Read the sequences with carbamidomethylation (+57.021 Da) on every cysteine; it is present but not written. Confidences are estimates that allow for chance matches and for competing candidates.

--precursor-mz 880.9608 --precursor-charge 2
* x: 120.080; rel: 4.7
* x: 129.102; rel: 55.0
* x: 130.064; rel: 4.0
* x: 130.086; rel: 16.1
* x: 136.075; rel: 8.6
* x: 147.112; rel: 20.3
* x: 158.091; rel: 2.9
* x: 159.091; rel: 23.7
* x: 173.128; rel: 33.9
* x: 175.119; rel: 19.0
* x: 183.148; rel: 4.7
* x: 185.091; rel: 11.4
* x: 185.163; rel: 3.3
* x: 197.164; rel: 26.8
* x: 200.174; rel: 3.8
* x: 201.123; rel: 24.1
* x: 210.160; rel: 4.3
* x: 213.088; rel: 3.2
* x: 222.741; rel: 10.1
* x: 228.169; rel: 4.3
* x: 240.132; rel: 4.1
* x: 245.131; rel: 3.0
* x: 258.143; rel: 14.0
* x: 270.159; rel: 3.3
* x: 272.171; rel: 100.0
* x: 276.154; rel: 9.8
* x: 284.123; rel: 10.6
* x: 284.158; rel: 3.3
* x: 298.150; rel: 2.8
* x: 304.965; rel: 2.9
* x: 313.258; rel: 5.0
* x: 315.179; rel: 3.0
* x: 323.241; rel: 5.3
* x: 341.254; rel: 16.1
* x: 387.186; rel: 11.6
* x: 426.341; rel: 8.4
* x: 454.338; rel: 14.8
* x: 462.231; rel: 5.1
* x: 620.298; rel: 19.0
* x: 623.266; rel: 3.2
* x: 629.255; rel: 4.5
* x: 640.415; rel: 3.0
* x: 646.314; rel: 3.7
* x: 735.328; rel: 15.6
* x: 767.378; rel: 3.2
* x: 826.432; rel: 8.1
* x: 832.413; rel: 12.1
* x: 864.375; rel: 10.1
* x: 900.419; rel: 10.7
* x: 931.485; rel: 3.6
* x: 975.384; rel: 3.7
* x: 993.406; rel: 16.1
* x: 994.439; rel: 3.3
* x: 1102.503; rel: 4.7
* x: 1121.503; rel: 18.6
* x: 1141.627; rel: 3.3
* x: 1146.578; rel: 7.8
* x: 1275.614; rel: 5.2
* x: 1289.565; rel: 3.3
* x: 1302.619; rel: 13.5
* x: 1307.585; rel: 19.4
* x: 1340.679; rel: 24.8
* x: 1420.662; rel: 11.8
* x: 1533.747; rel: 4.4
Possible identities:
1) KVIIWKEEN(deam)GTWEK | 99%
Matched intensity: 46%
Backbone bonds with an ion: 11 of 13
Taxon: Mus musculus
Fragment matches: y1-H2O 129.10, y1-NH3 130.09, y1 147.11, imm(W) 159.09, a2 200.17, b2-H2O 210.16, b2 228.17, y2-H2O 258.14, y2 276.15, a3 313.26, b3-H2O 323.24, b3 341.25, internal KEE 387.19, a4 426.34, b4 454.34, y3 462.23, y5 620.30, b5 640.42, y6 735.33, y12^2 767.38, y7 864.38, y8 993.41, y9 1121.50, b9 1141.63, y10-H2O 1289.57, y10 1307.59, y11 1420.66, y12 1533.75

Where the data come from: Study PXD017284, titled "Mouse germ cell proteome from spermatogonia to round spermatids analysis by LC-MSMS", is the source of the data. Sampled organism(s): Mus musculus. The digest was prepared with trypsin. Acquired on Q Exactive HF with HCD.